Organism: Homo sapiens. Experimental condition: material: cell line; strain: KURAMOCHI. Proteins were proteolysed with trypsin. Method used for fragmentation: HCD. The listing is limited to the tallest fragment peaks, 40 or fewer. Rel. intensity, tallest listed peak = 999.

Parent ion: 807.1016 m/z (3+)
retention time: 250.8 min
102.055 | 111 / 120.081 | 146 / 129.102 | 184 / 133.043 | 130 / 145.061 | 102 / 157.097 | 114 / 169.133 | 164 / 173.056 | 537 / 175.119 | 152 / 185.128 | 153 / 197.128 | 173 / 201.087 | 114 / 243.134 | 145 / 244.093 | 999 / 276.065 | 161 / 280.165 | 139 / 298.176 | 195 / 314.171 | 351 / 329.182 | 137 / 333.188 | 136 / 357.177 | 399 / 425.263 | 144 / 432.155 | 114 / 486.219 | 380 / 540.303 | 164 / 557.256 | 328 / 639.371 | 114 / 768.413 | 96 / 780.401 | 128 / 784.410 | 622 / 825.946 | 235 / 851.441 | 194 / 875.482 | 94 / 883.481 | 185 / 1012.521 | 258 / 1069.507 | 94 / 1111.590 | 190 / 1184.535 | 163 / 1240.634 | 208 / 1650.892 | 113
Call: (carb)-EALEALVPVTIEVEVPFDLHR [0.99]
Modified residues: carbamylation on the N-terminus
Theoretical neutral mass: 2418.2795 Da
Matched intensity: 83%
Bond coverage: 14 of 20
Protein: Vigilin (HDLBP, Q00341)
Residues: 965-985
Taxon: Homo sapiens
Labelled peaks: immonium E = 102.055 | immonium F = 120.081 | a(1) = 145.061 | internal VP-28 = 169.133 | b(1) = 173.056 | y(1) = 175.119 | internal AL = 185.128 | internal VP = 197.128 | internal EA = 201.087 | internal LE = 243.134 | b(2) = 244.093 | internal PVT-18 = 280.165 | internal PVT = 298.176 | internal ALE = 314.171 | a(3) = 329.182 | b(3) = 357.177 | y(3) = 425.263 | b(4) = 486.219 | internal PVTIE = 540.303 | b(5) = 557.256 | internal PVTIEV = 639.371 | y(13)-18^2+ = 768.413 | y(6) = 784.410 | y(14)^2+ = 825.946 | y(15)^2+ = 875.482 | y(7) = 883.481 | y(8) = 1012.521 | y(9) = 1111.590 | y(10) = 1240.634 | y(14) = 1650.892